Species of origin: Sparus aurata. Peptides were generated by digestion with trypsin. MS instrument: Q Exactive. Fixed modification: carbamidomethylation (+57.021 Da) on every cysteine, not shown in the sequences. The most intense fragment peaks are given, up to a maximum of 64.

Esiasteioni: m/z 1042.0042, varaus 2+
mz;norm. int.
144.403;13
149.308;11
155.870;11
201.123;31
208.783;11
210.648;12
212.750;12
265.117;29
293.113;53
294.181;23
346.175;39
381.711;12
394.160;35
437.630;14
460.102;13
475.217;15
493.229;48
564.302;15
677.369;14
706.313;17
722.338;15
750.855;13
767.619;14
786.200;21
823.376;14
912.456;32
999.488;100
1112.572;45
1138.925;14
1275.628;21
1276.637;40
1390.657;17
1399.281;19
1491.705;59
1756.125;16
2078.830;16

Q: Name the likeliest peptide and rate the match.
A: VTYEVTDYISGGGFSNVFK (0.99)

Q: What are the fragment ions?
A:
* 294.181 = y2
* 912.456 = y9
* 999.488 = y10
* 1112.572 = y11
* 1275.628 = y12
* 1390.657 = y13
* 1491.705 = y14
* 201.123 = b2
* 493.229 = b4
* 346.175 = b3-H2O
* 475.217 = b4-H2O
* 265.117 = internal TY
* 293.113 = internal YE
* 394.160 = internal TYE

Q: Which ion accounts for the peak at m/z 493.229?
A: The ion at m/z 493.229 is b4, corresponding to the first 4 residues (VTYE), charge 1+.

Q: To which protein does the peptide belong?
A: Tripeptidyl-peptidase 1 (TPP1, A0A671XFY0), residues 407 to 425.